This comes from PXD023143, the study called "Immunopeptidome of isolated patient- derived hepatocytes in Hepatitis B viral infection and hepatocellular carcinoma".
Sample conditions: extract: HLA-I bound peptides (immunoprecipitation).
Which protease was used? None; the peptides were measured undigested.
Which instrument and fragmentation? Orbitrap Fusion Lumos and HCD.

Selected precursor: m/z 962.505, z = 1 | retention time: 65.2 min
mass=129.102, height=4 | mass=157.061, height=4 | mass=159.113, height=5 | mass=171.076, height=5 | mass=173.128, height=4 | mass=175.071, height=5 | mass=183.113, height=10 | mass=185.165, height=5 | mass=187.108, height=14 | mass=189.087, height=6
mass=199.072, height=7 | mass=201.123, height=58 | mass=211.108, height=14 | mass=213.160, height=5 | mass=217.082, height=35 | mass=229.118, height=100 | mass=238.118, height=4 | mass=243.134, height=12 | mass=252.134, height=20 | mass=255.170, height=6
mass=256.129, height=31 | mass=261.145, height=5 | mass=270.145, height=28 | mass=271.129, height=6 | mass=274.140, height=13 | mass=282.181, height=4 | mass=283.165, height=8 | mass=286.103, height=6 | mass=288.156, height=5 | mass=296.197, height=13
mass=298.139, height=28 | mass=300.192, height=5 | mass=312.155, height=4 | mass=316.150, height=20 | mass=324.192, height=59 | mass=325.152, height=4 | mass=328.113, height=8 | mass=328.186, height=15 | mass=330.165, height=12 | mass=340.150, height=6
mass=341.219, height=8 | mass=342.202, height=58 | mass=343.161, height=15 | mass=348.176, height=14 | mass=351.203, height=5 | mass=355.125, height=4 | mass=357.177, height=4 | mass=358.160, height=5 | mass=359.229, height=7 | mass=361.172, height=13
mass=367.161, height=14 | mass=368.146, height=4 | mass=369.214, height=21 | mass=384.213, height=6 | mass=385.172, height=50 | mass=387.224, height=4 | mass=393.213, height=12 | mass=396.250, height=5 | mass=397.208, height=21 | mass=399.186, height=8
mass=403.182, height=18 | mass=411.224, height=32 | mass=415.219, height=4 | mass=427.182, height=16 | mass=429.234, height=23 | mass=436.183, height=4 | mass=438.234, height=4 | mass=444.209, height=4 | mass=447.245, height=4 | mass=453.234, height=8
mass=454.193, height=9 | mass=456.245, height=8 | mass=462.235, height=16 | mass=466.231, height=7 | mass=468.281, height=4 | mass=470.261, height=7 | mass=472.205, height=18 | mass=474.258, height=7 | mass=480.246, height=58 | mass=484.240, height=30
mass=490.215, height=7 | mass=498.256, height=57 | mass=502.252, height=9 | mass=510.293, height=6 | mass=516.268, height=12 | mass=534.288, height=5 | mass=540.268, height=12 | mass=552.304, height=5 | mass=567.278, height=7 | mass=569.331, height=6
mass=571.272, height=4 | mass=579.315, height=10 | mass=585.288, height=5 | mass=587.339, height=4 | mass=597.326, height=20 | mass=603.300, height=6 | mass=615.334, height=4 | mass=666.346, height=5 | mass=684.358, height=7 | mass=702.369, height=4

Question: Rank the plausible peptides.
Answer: EVISSVSEL (confident)

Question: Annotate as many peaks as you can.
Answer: a2 at 201.123, b2 at 229.118, y2-H2O at 243.134, internal-SSV-H2O at 256.129, y2 at 261.145, internal-ISS-H2O at 270.145, internal-SSV at 274.140, internal-VIS-H2O at 282.181, internal-ISS at 288.156, internal-VSE-H2O at 298.139, internal-VIS at 300.192, internal-VSE at 316.150, y3-H2O at 330.165, b3 at 342.202, y3 at 348.176, internal-SSVS at 361.172, internal-VISS at 387.224, internal-SVSE at 403.182, b4-H2O at 411.224, b4 at 429.234, y4 at 447.245, b5-H2O at 498.256, b5 at 516.268, a6 at 587.339, b6-H2O at 597.326, y6-H2O at 603.300, b6 at 615.334, b7-H2O at 684.358, b7 at 702.369

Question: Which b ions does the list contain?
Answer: b2, b3, b4, b5, b6 and b7.

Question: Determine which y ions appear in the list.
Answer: y2, y3 and y4.